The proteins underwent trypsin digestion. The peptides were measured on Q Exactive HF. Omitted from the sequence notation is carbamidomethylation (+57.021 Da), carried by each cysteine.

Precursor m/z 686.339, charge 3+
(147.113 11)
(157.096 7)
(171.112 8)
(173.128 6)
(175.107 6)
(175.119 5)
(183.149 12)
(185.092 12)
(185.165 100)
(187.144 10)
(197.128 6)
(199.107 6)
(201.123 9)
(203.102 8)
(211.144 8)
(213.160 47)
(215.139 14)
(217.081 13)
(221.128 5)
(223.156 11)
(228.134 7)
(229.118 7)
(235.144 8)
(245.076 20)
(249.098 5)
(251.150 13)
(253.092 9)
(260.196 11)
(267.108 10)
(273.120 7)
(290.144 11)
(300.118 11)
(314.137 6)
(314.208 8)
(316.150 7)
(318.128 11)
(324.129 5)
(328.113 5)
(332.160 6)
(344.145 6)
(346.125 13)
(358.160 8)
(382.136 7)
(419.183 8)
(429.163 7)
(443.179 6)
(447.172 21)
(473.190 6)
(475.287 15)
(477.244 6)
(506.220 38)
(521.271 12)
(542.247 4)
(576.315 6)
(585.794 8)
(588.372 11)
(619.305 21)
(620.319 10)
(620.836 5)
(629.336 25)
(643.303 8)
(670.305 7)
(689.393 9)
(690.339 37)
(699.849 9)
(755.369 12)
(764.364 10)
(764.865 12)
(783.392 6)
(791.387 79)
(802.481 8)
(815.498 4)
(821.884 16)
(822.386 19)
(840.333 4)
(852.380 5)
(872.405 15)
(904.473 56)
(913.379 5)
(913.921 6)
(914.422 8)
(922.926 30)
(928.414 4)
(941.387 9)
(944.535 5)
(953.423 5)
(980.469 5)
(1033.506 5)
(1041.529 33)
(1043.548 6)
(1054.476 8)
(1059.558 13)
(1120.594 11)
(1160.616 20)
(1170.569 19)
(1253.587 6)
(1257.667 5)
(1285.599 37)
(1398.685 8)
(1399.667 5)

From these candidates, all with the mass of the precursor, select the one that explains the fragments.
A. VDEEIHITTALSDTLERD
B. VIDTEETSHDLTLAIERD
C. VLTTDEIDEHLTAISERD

Answer: C
Matched ions (b and y): 4 for A, 4 for B and 21 for C.

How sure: 0.99
Peak assignments: 173.128 int IS-CO, 175.107 int TT-CO, 185.092 int TT-H2O, 185.165 a2, 187.144 int LT-CO, 197.128 int LT-H2O, 201.123 int IS, 203.102 int TT, 213.160 b2, 215.139 int LT, 217.081 int TD, 223.156 int HL-CO, 229.118 int ID, 245.076 int DE, 249.098 int EH-H2O, 251.150 int HL, 267.108 int EH, 273.120 y2-NH3, 290.144 y2, 300.118 int TTD-H2O, 314.208 b3, 318.128 int TTD, 328.113 int TDE-H2O, 346.125 int TDE, 358.160 int DEI, 382.136 int DEH, 419.183 y3, 447.172 int TTDE, 473.190 int DEID, 506.220 y4, 521.271 y9²⁺, 585.794 y10²⁺, 619.305 y5, 643.303 y11²⁺, 690.339 y6, 699.849 y12²⁺, 755.369 y13-H2O²⁺, 764.364 y13²⁺, 764.865 y13²⁺ M+1, 791.387 y7, 821.884 y14²⁺, 822.386 y14²⁺ M+1, 872.405 y15²⁺, 904.473 y8, 913.921 y16-H2O²⁺, 914.422 y16-NH3²⁺, 922.926 y16²⁺, 1041.529 y9, 1170.569 y10, 1285.599 y11, 1398.685 y12